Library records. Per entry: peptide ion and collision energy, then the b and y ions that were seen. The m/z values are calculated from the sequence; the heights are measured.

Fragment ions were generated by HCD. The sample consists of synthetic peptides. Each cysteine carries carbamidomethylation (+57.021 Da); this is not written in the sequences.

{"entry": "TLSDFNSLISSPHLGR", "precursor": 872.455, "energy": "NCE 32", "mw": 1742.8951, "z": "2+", "mz_values": [175.119, 215.139, 232.140, 302.171, 345.224, 417.198, 564.266, 579.336, 666.368, 753.400, 866.484, 979.568, 1066.600, 1180.643, 1327.712, 1442.739, 1512.769, 1529.771], "intensity_values": [111, 333, 222, 55, 83, 166, 55, 611, 416, 999, 833, 278, 389, 389, 111, 55, 55, 111], "label": ["y1", "b2", "y2", "b3", "y3", "b4", "b5", "y5", "y6", "y7", "y8", "y9", "y10", "y11", "y12", "y13", "b14", "y14"]}

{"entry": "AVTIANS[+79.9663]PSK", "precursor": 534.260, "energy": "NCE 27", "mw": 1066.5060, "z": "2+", "mz_values": [147.113, 171.113, 272.160, 331.198, 385.245, 398.684, 449.208, 498.196, 498.742, 612.239, 683.276, 796.360, 897.408], "intensity_values": [60, 370, 230, 110, 30, 20, 120, 20, 20, 120, 899, 290, 999], "label": ["y1", "b2", "b3", "y3", "b4", "y7^2", "y8^2", "y4", "y9^2", "y5", "y6", "y7", "y8"]}

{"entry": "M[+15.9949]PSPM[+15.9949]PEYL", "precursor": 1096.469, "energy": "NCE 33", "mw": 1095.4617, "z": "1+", "mz_values": [245.095, 295.165, 332.127, 429.180, 521.261, 576.216, 668.296, 765.349], "intensity_values": [859, 220, 160, 140, 999, 150, 50, 320], "label": ["b2", "y2", "b3", "b4", "y4", "b5", "y5", "y6"]}

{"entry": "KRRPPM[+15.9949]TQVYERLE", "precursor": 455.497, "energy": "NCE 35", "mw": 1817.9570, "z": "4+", "mz_values": [148.060, 261.145, 295.169, 337.855, 355.179, 391.726, 417.246, 425.233, 441.304, 442.250, 506.279, 520.281, 546.288, 555.814, 637.345, 709.352, 808.420], "intensity_values": [60, 30, 30, 30, 40, 50, 220, 10, 30, 160, 999, 40, 789, 280, 20, 769, 60], "label": ["y1", "y2", "b7^3", "b8^3", "y5^2", "b6^2", "y3", "b10^3", "b3", "b7^2", "b8^2", "b12^3", "y4", "b9^2", "b10^2", "y5", "y6"]}

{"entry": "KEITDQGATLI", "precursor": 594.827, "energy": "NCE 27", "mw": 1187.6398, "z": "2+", "mz_values": [132.102, 245.186, 371.229, 386.695, 422.214, 472.277, 472.738, 587.304, 715.362, 772.384, 843.421, 944.468, 1057.552], "intensity_values": [250, 359, 109, 62, 31, 78, 234, 78, 109, 172, 312, 999, 406], "label": ["y1", "y2", "b3", "b7^2", "b8^2", "b4", "b9^2", "b5", "b6", "b7", "b8", "b9", "b10"]}

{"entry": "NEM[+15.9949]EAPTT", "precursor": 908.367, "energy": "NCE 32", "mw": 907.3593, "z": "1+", "mz_values": [221.113, 244.093, 318.166, 389.203, 391.128, 520.171, 591.208, 688.261, 789.308], "intensity_values": [100, 350, 709, 200, 819, 999, 480, 20, 20], "label": ["y2", "b2", "y3", "y4", "b3", "b4", "b5", "b6", "b7"]}

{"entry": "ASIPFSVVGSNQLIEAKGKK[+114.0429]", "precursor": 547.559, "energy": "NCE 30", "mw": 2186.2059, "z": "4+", "mz_values": [131.081, 159.076, 261.156, 272.160, 323.206, 369.213, 389.251, 444.269, 446.272, 495.951, 500.811, 564.840, 574.367, 603.314, 621.862, 639.358, 645.404, 665.378, 677.053, 693.889, 702.382, 743.423, 774.447, 792.957, 836.473, 887.531, 910.007, 1000.615], "intensity_values": [30, 40, 90, 20, 10, 20, 20, 60, 110, 60, 60, 60, 70, 50, 90, 150, 90, 200, 30, 999, 60, 470, 170, 60, 190, 180, 50, 90], "label": ["y1^2", "b2", "y1", "b3", "y5^2", "b4", "y2", "y7^2", "y3", "y13^3", "y8^2", "y9^2", "y4", "b6", "y10^2", "y17^3", "y5", "y11^2", "y18^3", "y12^2", "b7", "y13^2", "y6", "y14^2", "y15^2", "y7", "y16^2", "y8"]}

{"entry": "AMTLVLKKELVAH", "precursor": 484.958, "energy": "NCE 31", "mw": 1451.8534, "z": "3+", "mz_values": [156.077, 203.085, 227.114, 304.133, 326.182, 348.706, 412.753, 439.266, 469.295, 518.829, 568.309, 575.371, 625.895, 691.415, 696.404, 824.499, 937.583, 1036.651, 1226.754], "intensity_values": [719, 240, 240, 90, 60, 50, 90, 60, 180, 400, 100, 300, 999, 160, 160, 120, 90, 50, 20], "label": ["y1", "b2", "y2", "b3", "y3", "y6^2", "y7^2", "y4", "y8^2", "y9^2", "y5", "y10^2", "y11^2", "y12^2", "y6", "y7", "y8", "y9", "b11"]}

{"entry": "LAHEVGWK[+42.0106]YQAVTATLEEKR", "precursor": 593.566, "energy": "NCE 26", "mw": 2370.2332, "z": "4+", "mz_values": [175.119, 226.119, 303.214, 322.187, 388.219, 397.203, 415.898, 423.738, 432.257, 451.230, 470.253, 474.261, 482.256, 523.796, 526.954, 550.298, 559.314, 561.299, 563.788, 588.981, 607.320, 623.344, 627.817, 663.336, 674.383, 704.875, 753.390, 775.431, 789.928, 793.399, 846.468, 947.516, 963.505, 1046.584, 1117.621, 1126.568], "intensity_values": [20, 10, 80, 10, 20, 50, 20, 20, 10, 60, 110, 160, 250, 230, 120, 170, 480, 80, 60, 70, 110, 450, 40, 60, 60, 999, 20, 130, 200, 210, 110, 260, 230, 70, 100, 60], "label": ["y1", "b4^2", "y2", "b3", "y6^2", "b7^2", "y11^3", "y7^2", "y3", "b4", "y12^3", "y8^2", "b8^2", "y9^2", "y13^3", "b5", "y10^2", "y4", "b9^2", "y14^3", "b6", "y11^2", "b10^2", "b11^2", "y5", "y12^2", "y19^3", "y6", "y13^2", "b7", "y7", "y8", "b8", "y9", "y10", "b9"]}

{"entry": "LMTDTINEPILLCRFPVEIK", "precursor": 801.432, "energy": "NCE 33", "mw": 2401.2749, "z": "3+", "mz_values": [147.113, 245.132, 260.197, 346.180, 389.239, 461.206, 585.361, 637.868, 675.338, 742.937, 807.458, 864.479, 921.021, 971.545, 1029.059, 1048.561, 1079.583, 1161.645, 1274.729, 1484.866], "intensity_values": [679, 639, 519, 240, 120, 120, 240, 80, 80, 999, 280, 999, 320, 599, 240, 280, 719, 120, 240, 519], "label": ["y1", "b2", "y2", "b3", "y3", "b4", "y5", "y10^2", "b6", "y12^2", "y13^2", "y14^2", "y15^2", "y16^2", "y17^2", "y8", "y18^2", "y9", "y10", "y12"]}